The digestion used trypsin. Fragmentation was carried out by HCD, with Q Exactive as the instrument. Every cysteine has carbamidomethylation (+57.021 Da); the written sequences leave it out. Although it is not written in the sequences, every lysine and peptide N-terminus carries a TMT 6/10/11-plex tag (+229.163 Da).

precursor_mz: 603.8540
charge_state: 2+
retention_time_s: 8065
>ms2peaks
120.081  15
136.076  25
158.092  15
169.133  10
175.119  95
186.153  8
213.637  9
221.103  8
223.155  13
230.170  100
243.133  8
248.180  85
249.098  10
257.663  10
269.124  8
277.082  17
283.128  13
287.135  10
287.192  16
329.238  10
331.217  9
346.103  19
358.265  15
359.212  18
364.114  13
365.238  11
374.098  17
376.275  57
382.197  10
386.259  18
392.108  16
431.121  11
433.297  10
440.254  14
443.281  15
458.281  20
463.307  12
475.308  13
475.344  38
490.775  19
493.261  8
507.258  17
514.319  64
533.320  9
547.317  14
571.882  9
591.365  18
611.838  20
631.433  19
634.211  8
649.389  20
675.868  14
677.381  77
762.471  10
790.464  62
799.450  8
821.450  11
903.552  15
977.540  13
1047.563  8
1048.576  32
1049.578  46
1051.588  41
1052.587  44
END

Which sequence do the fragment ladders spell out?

Precursor neutral mass is 1205.693 Da (m/z 603.8540, charge state 2+).

Here is the b series, read from the N-terminus and starting from a proton (1.007):
b1 287.192: +286.185 = G with the terminal +229.16
b2 386.259: +99.067 = V
b3 514.319: +128.060 = Q
b4 677.381: +163.062 = Y
b5 790.464: +113.083 = L/I
b6 903.552: +113.088 = L/I
End of the b ladder to MH+ - H2O: 285.14 = possibly E + R, or V + W (order not shown)

Combined: GVQYLL[gap 285.14]. These steps give only the mass of each gap. Mass does not tell L from I, so L stands for either.

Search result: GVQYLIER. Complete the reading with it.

285.14 = ER (calculated 285.144)
Whole peptide: calculated 1205.697 Da, measured 1205.693.

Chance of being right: 99%
Explained peaks: 136.076 imm. Y, 158.092 y_1-NH3, 175.119 y_1, 230.170 cleaved tag, 287.135 y_2-NH3, 287.192 b_1, 358.265 a_2, 386.259 b_2, 514.319 b_3, 649.389 a_4, 677.381 b_4, 762.471 a_5, 790.464 b_5, 821.450 y_6, 903.552 b_6